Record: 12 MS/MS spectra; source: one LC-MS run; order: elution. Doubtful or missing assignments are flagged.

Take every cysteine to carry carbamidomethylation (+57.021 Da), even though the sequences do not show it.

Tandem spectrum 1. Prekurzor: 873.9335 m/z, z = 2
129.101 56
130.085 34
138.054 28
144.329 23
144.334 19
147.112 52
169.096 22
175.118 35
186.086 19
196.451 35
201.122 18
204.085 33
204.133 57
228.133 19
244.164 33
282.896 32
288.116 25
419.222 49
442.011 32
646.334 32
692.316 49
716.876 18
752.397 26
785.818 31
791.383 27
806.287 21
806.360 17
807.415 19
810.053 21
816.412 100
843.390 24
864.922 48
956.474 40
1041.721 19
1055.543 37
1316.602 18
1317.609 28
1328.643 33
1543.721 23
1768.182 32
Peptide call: DERNQSIIVSGESGAGK, fairly high, 90%
Mods: none
Chemical formula: C70H119N23O29
Error: -1.1 ppm
Neutral mass: 1745.852 Da
Ion assignments: 129.101 y1-H2O, 130.085 y1-NH3, 147.112 y1, 186.086 internal GAG, 201.122 internal SI, 204.133 y2, 419.222 y5, 692.316 y8, 791.383 y9, 807.415 y16-H2O(2+), 816.412 y16(2+), 843.390 b7, 864.922 precursor-H2O(2+), 956.474 b8, 1055.543 b9, 1328.643 b12, 1543.721 b15

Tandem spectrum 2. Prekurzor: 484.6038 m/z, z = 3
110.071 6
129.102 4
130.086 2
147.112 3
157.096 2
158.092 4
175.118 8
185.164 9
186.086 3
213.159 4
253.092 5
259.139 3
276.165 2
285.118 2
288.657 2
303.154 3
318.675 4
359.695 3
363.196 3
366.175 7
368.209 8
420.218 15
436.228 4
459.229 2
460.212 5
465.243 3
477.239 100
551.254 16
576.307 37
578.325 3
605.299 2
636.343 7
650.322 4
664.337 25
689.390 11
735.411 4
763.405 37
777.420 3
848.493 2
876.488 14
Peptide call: GQIHDIVLVGGSTR, high, 99%
Mods: none
Chemical formula: C62H106N20O20
Error: +0.2 ppm
Protein match: Heat shock protein 8 (HSPA8, A0A671U983)
Position in protein: 329-342
Protein's organism: Sparus aurata
Neutral mass: 1450.790 Da
Ion assignments: 110.071 immonium H, 129.102 internal VG-CO, 157.096 internal VG, 158.092 a2, 175.118 y1, 185.164 internal IV-CO, 186.086 b2, 213.159 internal IV, 253.092 internal HD, 259.139 y2-NH3, 276.165 y2, 288.657 y6(2+), 363.196 y3, 366.175 internal IHD, 420.218 y4, 436.228 b4, 459.229 y5-H2O, 460.212 y5-NH3, 465.243 internal HDIV, 477.239 y5, 551.254 b5, 576.307 y6, 636.343 a6, 664.337 b6, 689.390 y7, 735.411 a7, 763.405 b7, 848.493 a8, 876.488 b8

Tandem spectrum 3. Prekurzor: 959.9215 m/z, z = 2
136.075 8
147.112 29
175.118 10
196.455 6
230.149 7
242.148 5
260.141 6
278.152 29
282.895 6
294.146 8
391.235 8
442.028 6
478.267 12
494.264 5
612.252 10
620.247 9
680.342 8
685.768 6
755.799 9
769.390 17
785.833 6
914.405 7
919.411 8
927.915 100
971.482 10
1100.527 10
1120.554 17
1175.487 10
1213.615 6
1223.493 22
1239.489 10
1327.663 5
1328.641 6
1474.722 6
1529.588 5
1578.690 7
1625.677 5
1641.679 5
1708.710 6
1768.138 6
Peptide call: M(+15.99)AEQAERYEDMASLMK, fairly high, 85% / another sequence or form, very low, 15%
Mods: oxidation on M1
Chemical formula: C78H127N21O29S3
Error: +0.7 ppm
Protein match: 14-3-3 domain-containing protein (ywhaz, A0A671TNW1)
Position in protein: 13-28
Protein's organism: Sparus aurata
Neutral mass: 1917.828 Da
Ion assignments: 136.075 immonium Y, 147.112 y1, 260.141 y2-H2O, 278.152 y2, 391.235 y3, 478.267 y4, 620.247 b10(2+), 680.342 y6, 685.768 b11(2+), 755.799 b13-H2O(2+), 927.915 precursor-CH4SO(2+), 1175.487 b10-CH4SO, 1239.489 b10, 1641.679 b14

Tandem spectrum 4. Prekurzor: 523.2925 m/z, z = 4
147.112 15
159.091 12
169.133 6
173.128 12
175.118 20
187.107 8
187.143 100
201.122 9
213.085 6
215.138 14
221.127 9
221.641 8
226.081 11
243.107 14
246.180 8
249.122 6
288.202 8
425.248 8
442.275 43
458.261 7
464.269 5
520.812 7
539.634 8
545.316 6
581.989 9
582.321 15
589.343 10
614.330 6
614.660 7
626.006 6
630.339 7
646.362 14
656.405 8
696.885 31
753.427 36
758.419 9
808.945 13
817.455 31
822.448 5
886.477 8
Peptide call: TLNQQLTNHIRDTLPGLR, high, 99%
Mods: none
Chemical formula: C89H152N30O28
Error: +0.8 ppm
Neutral mass: 2089.141 Da
Ion assignments: 175.118 y1, 187.143 a2, 215.138 b2, 221.641 y4(2+), 243.107 internal NQ, 288.202 y2, 425.248 y4-NH3, 442.275 y4, 464.269 y8(2+), 520.812 y9(2+), 589.343 y10(2+), 626.006 y16(3+), 646.362 y11(2+), 656.405 y6, 696.885 y12(2+), 753.427 y13(2+), 808.945 y14-NH3(2+), 817.455 y14(2+)

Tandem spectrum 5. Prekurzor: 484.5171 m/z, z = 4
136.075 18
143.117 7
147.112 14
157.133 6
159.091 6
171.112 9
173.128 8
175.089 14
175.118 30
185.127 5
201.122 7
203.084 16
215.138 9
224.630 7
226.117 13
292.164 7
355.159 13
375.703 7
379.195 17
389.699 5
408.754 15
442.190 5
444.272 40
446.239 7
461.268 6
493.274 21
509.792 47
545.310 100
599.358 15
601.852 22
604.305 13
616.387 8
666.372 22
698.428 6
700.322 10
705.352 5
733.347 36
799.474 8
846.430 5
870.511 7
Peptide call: KYSPQEIAMATVTALRR, high, 99%
Mods: none
Chemical formula: C84H143N25O25S
Error: -0.8 ppm
Protein match: Fructose-bisphosphate aldolase (ALDOA, A0A671VEZ0)
Position in protein: 243-259
Protein's organism: Sparus aurata
Neutral mass: 1934.039 Da
Ion assignments: 136.075 immonium Y, 157.133 internal IA-CO, 173.128 internal TV-CO, 175.089 internal AM-CO, 175.118 y1, 185.127 internal IA, 201.122 internal TV, 203.084 internal AM, 226.117 internal PQ, 292.164 b2, 355.159 internal PQE, 379.195 b3, 408.754 y7(2+), 442.190 internal SPQE, 444.272 y8(2+), 509.792 y9(2+), 545.310 y10(2+), 599.358 y5-NH3, 601.852 y11(2+), 604.305 b5, 616.387 y5, 666.372 y12(2+), 698.428 y6-NH3, 705.352 a6, 733.347 b6, 799.474 y7-NH3, 846.430 b7, 870.511 y8-NH3

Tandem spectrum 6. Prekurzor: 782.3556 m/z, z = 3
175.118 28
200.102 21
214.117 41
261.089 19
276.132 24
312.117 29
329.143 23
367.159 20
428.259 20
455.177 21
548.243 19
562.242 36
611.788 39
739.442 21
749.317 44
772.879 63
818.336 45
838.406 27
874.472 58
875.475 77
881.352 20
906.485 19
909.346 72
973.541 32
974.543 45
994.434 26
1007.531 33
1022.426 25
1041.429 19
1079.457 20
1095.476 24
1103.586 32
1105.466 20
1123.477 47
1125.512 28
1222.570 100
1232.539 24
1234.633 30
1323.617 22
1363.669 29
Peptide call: ERFDSNCITPGTEFMDNLAK, fairly high, 90%
Mods: only the fixed ones
Chemical formula: C99H153N27O35S2
Error: -0.6 ppm
Protein match: 5'-3' exoribonuclease (XRN2, A0A671WZZ8)
Position in protein: 153-172
Protein's organism: Sparus aurata
Neutral mass: 2344.045 Da
Ion assignments: 455.177 b7(2+), 548.243 b4, 562.242 b9(2+), 611.788 y11(2+), 749.317 b6, 838.406 y7, 881.352 a7, 909.346 b7, 994.434 a8, 1022.426 b8, 1095.476 a9, 1105.466 b9-H2O, 1123.477 b9, 1125.512 y10, 1222.570 y11, 1323.617 y12

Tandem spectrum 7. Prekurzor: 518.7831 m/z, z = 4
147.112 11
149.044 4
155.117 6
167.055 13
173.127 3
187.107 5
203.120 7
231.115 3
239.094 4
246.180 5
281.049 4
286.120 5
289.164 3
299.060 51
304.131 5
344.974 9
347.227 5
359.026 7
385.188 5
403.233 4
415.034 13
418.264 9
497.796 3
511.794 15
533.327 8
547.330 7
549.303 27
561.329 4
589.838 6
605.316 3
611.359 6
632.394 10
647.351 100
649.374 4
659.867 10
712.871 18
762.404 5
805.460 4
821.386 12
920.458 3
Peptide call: GRLNRLPSAGVGDMVMATVK, high, 99%
Mods: none
Chemical formula: C87H154N28O26S2
Error: +0.1 ppm
Protein match: Large ribosomal subunit protein uL14 (RPL23, A0A671UMH9)
Position in protein: 51-70
Protein's organism: Sparus aurata
Neutral mass: 2071.103 Da
Ion assignments: 147.112 y1, 203.120 internal MV-CO, 231.115 internal MV, 246.180 y2, 286.120 internal MAT-H2O, 304.131 internal MAT, 347.227 y3, 418.264 y4, 511.794 b10(2+), 549.303 y5, 561.329 b11(2+), 589.838 b12(2+), 647.351 b13(2+), 712.871 b14(2+), 762.404 b15(2+)

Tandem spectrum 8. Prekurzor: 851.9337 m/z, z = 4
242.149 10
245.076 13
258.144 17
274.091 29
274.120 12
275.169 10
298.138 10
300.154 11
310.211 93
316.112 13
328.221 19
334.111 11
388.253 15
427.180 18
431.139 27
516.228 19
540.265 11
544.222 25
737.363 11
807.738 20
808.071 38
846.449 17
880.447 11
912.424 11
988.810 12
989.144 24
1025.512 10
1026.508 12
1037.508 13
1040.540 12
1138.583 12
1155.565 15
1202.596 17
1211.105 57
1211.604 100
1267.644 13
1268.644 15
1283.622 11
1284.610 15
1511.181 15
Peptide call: ITIIGEEDLPAEEIKEDLIENGHSEEILQK, fairly high, 90%
Mods: none
Chemical formula: C148H242N36O55
Error: -5.6 ppm
Protein match: 3'(2'),5'-bisphosphate nucleotidase 1 (BPNT1, A0A671XM87)
Position in protein: 69-98
Protein's organism: Sparus aurata
Neutral mass: 3403.706 Da
Ion assignments: 242.149 internal LQ, 245.076 internal ED, 258.144 y2-NH3, 275.169 y2, 298.138 internal PAE, 300.154 internal IGE, 310.211 b3-H2O, 316.112 internal GEE, 328.221 b3, 388.253 y3, 427.180 internal PAEE, 431.139 internal GEED, 540.265 internal PAEEI, 807.738 y21(3+), 808.071 y21(3+) iso1, 846.449 y7, 988.810 y26(3+), 989.144 y26(3+) iso1, 1026.508 y27(3+), 1040.540 y9, 1202.596 b22-H2O(2+), 1211.105 y21(2+), 1211.604 b22(2+), 1267.644 y22(2+), 1283.622 y11

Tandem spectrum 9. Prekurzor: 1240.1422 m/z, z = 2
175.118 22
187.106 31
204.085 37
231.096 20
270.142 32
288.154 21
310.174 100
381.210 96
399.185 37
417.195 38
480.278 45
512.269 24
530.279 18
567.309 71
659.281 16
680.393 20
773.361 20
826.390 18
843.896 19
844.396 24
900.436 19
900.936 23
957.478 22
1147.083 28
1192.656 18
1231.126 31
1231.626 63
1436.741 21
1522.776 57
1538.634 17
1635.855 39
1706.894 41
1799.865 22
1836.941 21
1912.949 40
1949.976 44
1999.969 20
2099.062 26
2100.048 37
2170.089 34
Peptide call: SVTELNEALSNEERNLLSVAYK, high, 99%
Mods: none
Chemical formula: C106H175N29O39
Error: +3.9 ppm
Protein match: Tyrosine 3-monooxygenase/tryptophan 5-monooxygenase activation protein gamma (YWHAG, A0A671TRQ4)
Position in protein: 29-50
Protein's organism: Sparus aurata
Neutral mass: 2478.270 Da
Ion assignments: 187.106 b2, 231.096 internal TE, 270.142 b3-H2O, 288.154 b3, 310.174 y2, 381.210 y3, 399.185 b4-H2O, 417.195 b4, 480.278 y4, 512.269 b5-H2O, 530.279 b5, 567.309 y5, 680.393 y6, 773.361 b7, 826.390 b8-H2O, 843.896 b15(2+), 844.396 b8, 900.436 b16(2+), 900.936 b16(2+) iso1, 957.478 b9, 1147.083 y20(2+), 1192.656 y10, 1231.126 precursor-H2O(2+), 1231.626 precursor-NH3(2+), 1522.776 y13, 1635.855 y14, 1706.894 y15, 1799.865 b16, 1912.949 b17, 1949.976 y17, 1999.969 b18, 2099.062 b19, 2100.048 b19 iso1, 2170.089 b20

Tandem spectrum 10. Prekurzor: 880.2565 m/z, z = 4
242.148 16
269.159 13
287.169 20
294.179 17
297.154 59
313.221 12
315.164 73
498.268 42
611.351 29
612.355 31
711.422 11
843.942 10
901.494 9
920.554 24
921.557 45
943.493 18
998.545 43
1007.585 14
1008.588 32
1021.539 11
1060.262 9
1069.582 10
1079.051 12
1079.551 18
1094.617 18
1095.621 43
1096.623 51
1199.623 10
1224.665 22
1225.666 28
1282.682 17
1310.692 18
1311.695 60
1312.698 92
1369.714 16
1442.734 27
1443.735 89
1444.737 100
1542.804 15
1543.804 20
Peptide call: IGGIGTVPVGRVETGVLKPGTLVTFAPPNLTTEVK, low, 60% / another sequence or form, low, 40%
Neutral mass: 3516.997 Da
Ion assignments: 901.494 y8, 998.545 y9, 1007.585 b11, 1069.582 y10, 1199.623 y11-NH3

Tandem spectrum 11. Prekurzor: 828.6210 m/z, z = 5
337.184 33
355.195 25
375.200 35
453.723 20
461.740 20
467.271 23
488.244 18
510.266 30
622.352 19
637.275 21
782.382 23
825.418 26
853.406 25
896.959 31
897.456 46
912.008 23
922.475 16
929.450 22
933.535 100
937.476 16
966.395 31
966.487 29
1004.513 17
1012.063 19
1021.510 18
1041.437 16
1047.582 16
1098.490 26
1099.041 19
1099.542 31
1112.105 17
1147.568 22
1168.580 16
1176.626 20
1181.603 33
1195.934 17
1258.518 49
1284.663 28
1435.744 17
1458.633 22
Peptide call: TVPASVPGICFLSGGQSEEEASIHLNAINQVPLHRPWK, low, 60% / another sequence or form, low, 40%
Neutral mass: 4138.069 Da
Ion assignments: 355.195 internal VPAS, 467.271 y7(2+), 912.008 y15(2+), 933.535 y7, 937.476 y25(3+), 966.487 y26(3+), 1012.063 y17(2+), 1047.582 y18(2+), 1112.105 y19(2+), 1176.626 y20(2+), 1284.663 y22(2+)

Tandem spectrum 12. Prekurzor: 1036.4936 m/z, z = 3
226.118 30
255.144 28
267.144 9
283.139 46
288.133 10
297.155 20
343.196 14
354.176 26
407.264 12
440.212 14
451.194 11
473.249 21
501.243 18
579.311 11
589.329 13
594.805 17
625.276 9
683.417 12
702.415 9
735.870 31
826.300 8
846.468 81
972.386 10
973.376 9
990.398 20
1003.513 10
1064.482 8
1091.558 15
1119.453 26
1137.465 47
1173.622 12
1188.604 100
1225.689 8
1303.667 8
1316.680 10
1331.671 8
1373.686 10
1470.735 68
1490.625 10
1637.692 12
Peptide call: QSGGGGGGGGGGGFFPGAAGFPGGAPGGMPGLGDFLK, fairly high, 90%
Mods: none
Chemical formula: C138H199N39O42S
Error: +7.5 ppm
Protein match: ST13 Hsp70 interacting protein (st13, A0A671VZD4)
Position in protein: 278-314
Protein's organism: Sparus aurata
Neutral mass: 3106.459 Da
Ion assignments: 226.118 internal PGA, 283.139 internal PGGA, 297.155 internal PGAA, 354.176 internal PGAAG, 407.264 y3, 440.212 internal PGLGD, 501.243 internal PGAAGF, 579.311 y5, 594.805 y12(2+), 735.870 y16(2+), 826.300 b13-NH3, 846.468 y8, 972.386 b14-H2O, 973.376 b14-NH3, 990.398 b14, 1091.558 y11, 1119.453 b15-H2O, 1137.465 b15, 1188.604 y12, 1373.686 y15, 1470.735 y16, 1490.625 b20, 1637.692 b21

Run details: The sample was taken from Sparus aurata. Sample conditions: material: skin mucus; treatment: hypoxia. Peptides were generated by digestion with trypsin. Instrument of acquisition: Q Exactive.